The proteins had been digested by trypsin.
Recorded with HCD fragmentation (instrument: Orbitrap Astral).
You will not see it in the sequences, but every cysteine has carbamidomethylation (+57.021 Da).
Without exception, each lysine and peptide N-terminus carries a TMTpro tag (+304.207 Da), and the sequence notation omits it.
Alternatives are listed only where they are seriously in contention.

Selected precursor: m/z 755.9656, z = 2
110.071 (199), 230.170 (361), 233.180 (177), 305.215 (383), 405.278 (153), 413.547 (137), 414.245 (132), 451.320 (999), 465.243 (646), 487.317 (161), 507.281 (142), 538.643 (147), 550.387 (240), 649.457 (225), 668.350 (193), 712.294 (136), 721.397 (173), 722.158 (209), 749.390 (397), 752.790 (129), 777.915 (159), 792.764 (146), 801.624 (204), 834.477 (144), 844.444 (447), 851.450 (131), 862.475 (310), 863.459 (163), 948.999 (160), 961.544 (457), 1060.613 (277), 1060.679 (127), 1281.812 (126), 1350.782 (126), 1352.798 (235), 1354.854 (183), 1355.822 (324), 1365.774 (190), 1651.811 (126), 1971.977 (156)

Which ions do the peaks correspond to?
451.320,y1 +K
550.387,y2 +V
649.457,y3 +V
465.243,b1 +C
749.390,b4 +LGN
862.475,b5 +I
961.544,b6 +V
1060.613,b7 +V
721.397,a4
834.477,a5
305.215,cleaved tag

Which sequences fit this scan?
CLGNIVVK
Assignment confidence: very high, 99%
Close rivals: -

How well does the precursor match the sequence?
The computed m/z is 755.9672; the error is therefore -2.1 ppm.